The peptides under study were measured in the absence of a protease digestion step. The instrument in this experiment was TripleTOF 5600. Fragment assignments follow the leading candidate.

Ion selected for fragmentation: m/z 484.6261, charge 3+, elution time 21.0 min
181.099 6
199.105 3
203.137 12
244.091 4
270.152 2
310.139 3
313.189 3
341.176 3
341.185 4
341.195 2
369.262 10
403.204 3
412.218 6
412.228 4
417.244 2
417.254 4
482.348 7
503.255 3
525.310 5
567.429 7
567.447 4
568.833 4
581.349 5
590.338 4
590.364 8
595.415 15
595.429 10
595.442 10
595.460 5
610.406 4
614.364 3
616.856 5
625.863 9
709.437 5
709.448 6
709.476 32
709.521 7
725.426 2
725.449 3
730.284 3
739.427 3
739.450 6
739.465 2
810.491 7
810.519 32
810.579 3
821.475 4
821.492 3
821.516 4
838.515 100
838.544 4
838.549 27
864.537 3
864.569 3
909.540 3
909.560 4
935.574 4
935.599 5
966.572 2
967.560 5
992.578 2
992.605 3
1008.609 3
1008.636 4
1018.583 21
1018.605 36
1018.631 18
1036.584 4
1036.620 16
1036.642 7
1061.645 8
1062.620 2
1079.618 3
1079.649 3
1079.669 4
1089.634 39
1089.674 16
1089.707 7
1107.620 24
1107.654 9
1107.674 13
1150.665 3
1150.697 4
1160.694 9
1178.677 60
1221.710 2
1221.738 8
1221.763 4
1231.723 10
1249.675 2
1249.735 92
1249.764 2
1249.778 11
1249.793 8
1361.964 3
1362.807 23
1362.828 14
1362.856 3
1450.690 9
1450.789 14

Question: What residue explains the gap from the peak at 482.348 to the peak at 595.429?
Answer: The two peaks differ by 113.081; this matches leucine or isoleucine (L/I), residue mass 113.084.

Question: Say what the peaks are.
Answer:
203.137,y2
369.262,b3
482.348,b4
595.429,b5
709.476,b6
838.515,b7
935.574,b8
1036.620,b9
1107.654,b10
1178.677,b11
1249.735,b12
1362.807,b13
1221.710,y12-H2O
821.492,b7-NH3
1018.605,b9-H2O
1089.634,b10-H2O
1160.694,b11-H2O
1231.723,b12-H2O
616.856,b12-NH3(2+)
810.519,a7
1150.697,a11
1221.738,a12
244.091,int NE
341.185,int PTAA
412.218,int PTAAA

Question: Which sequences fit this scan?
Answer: VLRIINEPTAAAIA, secure